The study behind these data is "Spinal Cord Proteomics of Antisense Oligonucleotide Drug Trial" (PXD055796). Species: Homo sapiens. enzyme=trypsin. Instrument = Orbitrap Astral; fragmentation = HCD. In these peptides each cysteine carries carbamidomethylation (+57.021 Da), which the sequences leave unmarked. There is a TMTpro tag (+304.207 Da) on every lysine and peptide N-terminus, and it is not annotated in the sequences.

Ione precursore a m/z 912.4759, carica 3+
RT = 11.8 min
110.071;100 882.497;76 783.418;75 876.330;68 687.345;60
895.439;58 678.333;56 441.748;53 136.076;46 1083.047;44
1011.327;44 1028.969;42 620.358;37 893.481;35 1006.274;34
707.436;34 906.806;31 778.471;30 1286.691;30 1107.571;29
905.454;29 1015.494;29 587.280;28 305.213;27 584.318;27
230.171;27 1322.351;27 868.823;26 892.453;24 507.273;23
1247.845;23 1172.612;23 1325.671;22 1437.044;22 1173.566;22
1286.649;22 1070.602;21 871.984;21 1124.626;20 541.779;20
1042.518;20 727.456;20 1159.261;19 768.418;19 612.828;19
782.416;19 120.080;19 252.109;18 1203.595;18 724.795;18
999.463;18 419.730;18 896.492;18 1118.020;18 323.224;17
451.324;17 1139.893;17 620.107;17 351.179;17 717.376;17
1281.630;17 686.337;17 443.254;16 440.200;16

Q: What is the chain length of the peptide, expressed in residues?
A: Peptide length = 19 residues.

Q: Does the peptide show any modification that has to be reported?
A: No, nothing to report.

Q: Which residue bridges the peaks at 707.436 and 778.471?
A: The match is alanine (A): gap 71.035, residue mass 71.037.

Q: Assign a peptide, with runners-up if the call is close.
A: SDIYVCMISYAHNVAAQGK
Conf.: 0.99
Could also be: none

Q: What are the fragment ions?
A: imm H = 110.071; b5+ = 882.497; b4+ = 783.418; imm Y = 136.076; b3+ = 620.358; y4+ = 707.436; prec-NH3+++ = 906.806; y5+ = 778.471; whole tag = 305.213; b2+ = 507.273; y18++ = 1172.612; b7+ = 1173.566; b8+ = 1286.649; b6+ = 1042.518; y1+ = 451.324; HNV internal = 351.179

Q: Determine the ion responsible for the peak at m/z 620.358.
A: The ion b3+ gives the peak at m/z 620.358; it corresponds to the first 3 residues (SDI), charge 1+.